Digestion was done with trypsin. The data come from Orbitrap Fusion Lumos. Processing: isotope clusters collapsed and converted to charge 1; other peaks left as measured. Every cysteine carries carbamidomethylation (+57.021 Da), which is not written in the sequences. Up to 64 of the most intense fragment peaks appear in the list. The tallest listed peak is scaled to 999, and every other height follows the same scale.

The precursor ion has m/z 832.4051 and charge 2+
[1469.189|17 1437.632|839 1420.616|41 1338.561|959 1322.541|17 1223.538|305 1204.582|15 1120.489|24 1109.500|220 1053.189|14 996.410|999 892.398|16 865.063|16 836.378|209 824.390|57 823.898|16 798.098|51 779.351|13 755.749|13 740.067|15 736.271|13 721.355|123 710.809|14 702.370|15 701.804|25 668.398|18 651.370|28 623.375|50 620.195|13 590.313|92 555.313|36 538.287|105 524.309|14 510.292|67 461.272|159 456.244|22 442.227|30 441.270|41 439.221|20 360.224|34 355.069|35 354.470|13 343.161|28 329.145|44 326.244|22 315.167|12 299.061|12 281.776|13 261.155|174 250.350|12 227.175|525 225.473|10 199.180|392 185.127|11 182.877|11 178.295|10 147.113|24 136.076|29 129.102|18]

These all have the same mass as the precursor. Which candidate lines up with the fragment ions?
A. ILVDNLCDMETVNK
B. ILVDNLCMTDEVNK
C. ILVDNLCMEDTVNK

Best fit: A
Matched fragment ions of the b and y series: 17 for A, 14 for B and 15 for C.

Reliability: 0.99
Fragment matches: 129.102 y1-H2O; 147.113 y1; 199.180 a2; 227.175 b2; 261.155 y2; 315.167 internal TVN; 326.244 b3; 329.145 internal VDN; 343.161 internal DNL; 360.224 y3; 441.270 b4; 442.227 internal LVDN; 461.272 y4; 538.287 b5-NH3; 555.313 b5; 590.313 y5; 651.370 b6-NH3; 668.398 b6; 710.809 y12-NH3^2; 721.355 y6; 823.898 precursor-NH3^2; 836.378 y7; 996.410 y8; 1109.500 y9; 1223.538 y10; 1338.561 y11; 1420.616 y12-NH3; 1437.632 y12